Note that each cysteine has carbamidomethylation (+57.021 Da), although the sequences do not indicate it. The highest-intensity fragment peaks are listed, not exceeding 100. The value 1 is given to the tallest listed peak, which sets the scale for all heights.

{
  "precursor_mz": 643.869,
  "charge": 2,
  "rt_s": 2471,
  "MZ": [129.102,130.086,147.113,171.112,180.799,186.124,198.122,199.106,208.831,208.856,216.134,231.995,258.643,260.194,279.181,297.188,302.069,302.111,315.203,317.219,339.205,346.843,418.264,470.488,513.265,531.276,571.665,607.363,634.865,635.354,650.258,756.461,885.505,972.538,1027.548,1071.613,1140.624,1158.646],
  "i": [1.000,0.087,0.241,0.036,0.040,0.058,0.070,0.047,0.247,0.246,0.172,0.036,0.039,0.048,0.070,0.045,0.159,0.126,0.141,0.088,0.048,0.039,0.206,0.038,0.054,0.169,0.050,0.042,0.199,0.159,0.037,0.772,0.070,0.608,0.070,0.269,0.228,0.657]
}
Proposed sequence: KSVSEPLQTGIK
Match confidence: 0.99
Other contenders: none close
PTMs: none
Monoisotopic mass: 1285.7242 Da
Matched intensity: 82%
Cleavages seen: 9 of 11
From protein: ATP synthase subunit alpha (atpA, A0A3S6QPP2)
Organism: Liquorilactobacillus hordei
Residues the ladder does not order: P6-Q8
What each peak is: y1-H2O 129.102, y1-NH3 130.086, y1 147.113, internal GI 171.112, b2-H2O 198.122, b2-NH3 199.106, b2 216.134, y2 260.194, b3-H2O 297.188, b3 315.203, y3 317.219, internal PLQ 339.205, y4 418.264, b5-H2O 513.265, b5 531.276, precursor-H2O^2 634.865, precursor-NH3^2 635.354, y7 756.461, y8 885.505, y9 972.538, b10 1027.548, y10 1071.613, b11 1140.624, y11 1158.646

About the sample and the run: enzyme=trypsin. The mass spectrometer used was Q Exactive HF, with HCD as the fragmentation method.